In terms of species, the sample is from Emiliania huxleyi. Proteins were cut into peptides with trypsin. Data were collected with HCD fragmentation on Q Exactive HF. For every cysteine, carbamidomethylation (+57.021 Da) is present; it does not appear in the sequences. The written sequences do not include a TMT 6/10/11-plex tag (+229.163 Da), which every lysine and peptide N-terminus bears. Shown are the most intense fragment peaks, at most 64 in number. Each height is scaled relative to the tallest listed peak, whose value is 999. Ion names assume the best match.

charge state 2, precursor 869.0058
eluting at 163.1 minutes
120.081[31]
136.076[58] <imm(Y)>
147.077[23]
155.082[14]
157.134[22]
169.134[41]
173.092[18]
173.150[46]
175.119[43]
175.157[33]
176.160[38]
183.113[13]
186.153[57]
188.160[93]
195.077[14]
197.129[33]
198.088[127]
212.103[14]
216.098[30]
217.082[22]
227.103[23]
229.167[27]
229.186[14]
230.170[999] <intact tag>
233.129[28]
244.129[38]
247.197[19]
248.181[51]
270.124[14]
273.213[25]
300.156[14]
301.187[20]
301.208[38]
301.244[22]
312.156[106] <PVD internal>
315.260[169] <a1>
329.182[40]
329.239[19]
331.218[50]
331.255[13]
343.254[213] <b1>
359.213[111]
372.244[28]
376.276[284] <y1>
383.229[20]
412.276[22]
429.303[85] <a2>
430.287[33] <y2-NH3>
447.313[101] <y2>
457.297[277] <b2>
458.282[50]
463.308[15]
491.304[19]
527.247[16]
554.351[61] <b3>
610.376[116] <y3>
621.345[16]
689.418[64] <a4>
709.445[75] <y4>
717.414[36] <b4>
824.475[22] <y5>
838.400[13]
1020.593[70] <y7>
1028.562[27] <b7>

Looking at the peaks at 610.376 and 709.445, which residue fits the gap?
Taking the difference yields 99.069, in agreement with valine (V), residue mass 99.068.

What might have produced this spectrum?
LNPYPVDVYAK (0.99)

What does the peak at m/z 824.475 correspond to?
Ion: y5. m/z: 824.475. Corresponds to the last 5 residues (DVYAK), charge 1+.

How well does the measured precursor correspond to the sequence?
The calculated m/z equals 869.0030; accordingly, the error equals +3.2 ppm.